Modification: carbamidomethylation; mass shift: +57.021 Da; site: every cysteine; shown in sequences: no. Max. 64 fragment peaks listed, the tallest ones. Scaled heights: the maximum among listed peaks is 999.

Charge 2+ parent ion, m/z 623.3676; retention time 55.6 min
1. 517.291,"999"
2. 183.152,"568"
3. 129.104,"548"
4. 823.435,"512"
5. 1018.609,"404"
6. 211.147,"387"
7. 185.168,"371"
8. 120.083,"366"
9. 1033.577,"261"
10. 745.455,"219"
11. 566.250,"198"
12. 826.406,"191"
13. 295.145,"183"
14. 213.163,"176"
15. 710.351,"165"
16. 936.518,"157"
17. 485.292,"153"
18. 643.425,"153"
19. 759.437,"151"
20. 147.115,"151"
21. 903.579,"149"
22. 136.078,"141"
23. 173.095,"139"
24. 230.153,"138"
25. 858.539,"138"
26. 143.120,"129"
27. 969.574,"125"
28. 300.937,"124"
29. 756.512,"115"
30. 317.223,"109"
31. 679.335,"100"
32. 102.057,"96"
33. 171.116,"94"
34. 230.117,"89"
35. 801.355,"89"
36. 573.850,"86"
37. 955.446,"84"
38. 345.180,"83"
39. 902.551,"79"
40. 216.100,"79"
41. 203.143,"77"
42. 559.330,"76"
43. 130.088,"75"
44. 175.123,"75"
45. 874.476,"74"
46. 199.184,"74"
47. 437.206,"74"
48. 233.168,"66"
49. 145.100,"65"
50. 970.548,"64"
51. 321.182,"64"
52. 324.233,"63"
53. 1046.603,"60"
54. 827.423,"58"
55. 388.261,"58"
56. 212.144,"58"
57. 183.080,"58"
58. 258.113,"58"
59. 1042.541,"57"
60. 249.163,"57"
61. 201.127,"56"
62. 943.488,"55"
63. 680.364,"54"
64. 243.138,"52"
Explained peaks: 147.115 [y1]; 321.182 [y3]; 710.351 [y6]; 823.435 [y7]; 936.518 [y8]; 1033.577 [y9]; 517.291 [y9 2+]; 213.163 [b2]; 129.104 [y1-H2O]; 130.088 [y1-NH3]; 759.437 [y7-CH4SO]; 969.574 [y9-CH4SO]; 485.292 [y9-CH4SO 2+]; 185.168 [a2]; 324.233 [LPI internal]; 102.057 [immonium E]
Call: VLPIIEM[Oxidation]ISSK, very strong
PTMs: oxidation on M7
Share of listed intensity explained: 41%
Cleavages seen: 6 of 10
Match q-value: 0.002
From protein: Dihydropteroate synthase (folP, A0A2X0SDD4)
Location: 74-84
Observed mass: 1244.721 Da
Order not fixed by the main ion series: V1-L2, E6-I8

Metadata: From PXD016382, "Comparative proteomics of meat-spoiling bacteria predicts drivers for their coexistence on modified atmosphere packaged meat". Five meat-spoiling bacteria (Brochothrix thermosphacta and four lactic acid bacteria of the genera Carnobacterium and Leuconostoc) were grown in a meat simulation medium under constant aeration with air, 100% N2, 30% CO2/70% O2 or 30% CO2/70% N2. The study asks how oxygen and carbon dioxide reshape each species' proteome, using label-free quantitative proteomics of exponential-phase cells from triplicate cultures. Sample conditions: material: bacterial cells; medium: meat simulation medium; time: exponential growth phase. Proteolysis was carried out with trypsin. These are HCD spectra acquired on Q Exactive HF-X.